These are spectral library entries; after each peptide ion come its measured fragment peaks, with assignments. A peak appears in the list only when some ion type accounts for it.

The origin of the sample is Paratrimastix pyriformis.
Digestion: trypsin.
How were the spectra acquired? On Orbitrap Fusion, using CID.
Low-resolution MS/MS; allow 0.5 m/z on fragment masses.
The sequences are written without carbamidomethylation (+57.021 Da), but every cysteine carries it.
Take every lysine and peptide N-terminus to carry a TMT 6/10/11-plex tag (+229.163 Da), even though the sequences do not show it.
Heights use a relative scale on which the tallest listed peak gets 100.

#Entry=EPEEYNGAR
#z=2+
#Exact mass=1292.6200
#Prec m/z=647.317
| m/z (Th) | Int. | Ion |
| ---: | ---: | ---: |
| 331.20 | 15 | a1 |
| 359.28 | 76 | b1 |
| 580.10 | 39 | y5 |
| 585.33 | 19 | b3 |
| 638.40 | 70 | prec-H2O++ |
| 709.32 | 32 | y6 |
| 714.38 | 40 | b4 |
| 877.50 | 8 | b5 |
| 918.35 | 7 | y8-NH3 |
| 935.36 | 100 | y8 |
//
Confidence in the match: very high

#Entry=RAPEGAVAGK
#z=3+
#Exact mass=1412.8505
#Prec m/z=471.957
| m/z (Th) | Int. | Ion |
| ---: | ---: | ---: |
| 342.40 | 44 | b4++ |
| 376.36 | 16 | y1 |
| 406.32 | 47 | b6++ |
| 433.34 | 86 | y2 |
| 434.27 | 10 | y2 13C |
| 455.86 | 91 | b7++ |
| 457.48 | 8 | b2 |
| 491.28 | 34 | b8++ |
| 504.34 | 100 | y3 |
| 505.37 | 13 | y3 13C |
| 519.83 | 7 | b9++ |
| 603.35 | 13 | y4 |
| 723.46 | 8 | b5-NH3 |
| 731.54 | 17 | y6 |
| 794.48 | 21 | b6-NH3 |
| 811.54 | 16 | b6 |
//
Confidence in the match: very high